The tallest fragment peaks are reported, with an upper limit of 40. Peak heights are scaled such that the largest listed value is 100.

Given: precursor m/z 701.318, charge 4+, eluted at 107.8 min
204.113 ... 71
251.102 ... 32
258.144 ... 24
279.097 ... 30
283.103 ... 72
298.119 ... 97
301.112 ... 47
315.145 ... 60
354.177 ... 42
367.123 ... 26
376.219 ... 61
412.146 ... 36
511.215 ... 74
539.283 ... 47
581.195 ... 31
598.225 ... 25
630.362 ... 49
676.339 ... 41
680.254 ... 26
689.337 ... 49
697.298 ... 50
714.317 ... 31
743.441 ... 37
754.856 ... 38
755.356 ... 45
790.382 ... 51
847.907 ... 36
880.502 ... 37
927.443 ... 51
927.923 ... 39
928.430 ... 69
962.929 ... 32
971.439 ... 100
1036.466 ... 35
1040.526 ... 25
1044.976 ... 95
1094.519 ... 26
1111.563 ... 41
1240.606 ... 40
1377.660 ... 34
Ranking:
1. WQEGNVFSC[+57.0215]SVMHEALHNHYTQK (60%)
2. WQQ[+0.9840]GNVFSC[+57.0215]SVMHEALHNHYTQK (20%)
3. WQQGN[+0.9840]VFSC[+57.0215]SVMHEALHNHYTQK (10%)
Matched peaks for the leading candidate: 258.144 is y2-NH3; 283.103 is int EGN-H2O; 298.119 is b2-NH3; 301.112 is int EGN; 315.145 is b2; 376.219 is y3; 539.283 is y4; 598.225 is b5-NH3; 676.339 is y5; 689.337 is y11 2+; 697.298 is b6-NH3; 714.317 is b6; 754.856 is y12 2+; 755.356 is y12 2+ isotope; 790.382 is y6; 847.907 is y14 2+; 927.443 is y7; 927.923 is y15 2+; 928.430 is y15 2+ isotope; 962.929 is y16-NH3 2+; 971.439 is y16 2+; 1036.466 is y17-NH3 2+; 1040.526 is y8; 1044.976 is y17 2+; 1111.563 is y9; 1240.606 is y10; 1377.660 is y11

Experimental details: In terms of species, the sample is from Homo sapiens. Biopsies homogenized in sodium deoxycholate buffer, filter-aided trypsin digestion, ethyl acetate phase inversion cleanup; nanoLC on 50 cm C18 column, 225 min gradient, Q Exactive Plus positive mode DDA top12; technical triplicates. Conditions of this sample: material: colon mucosa biopsy; clinical group: rheumatoid arthritis, gastrointestinal healthy; method: label-free LC-MS/MS, Q Exactive Plus, positive DDA. Protease: trypsin. MS2 fragmentation method: HCD.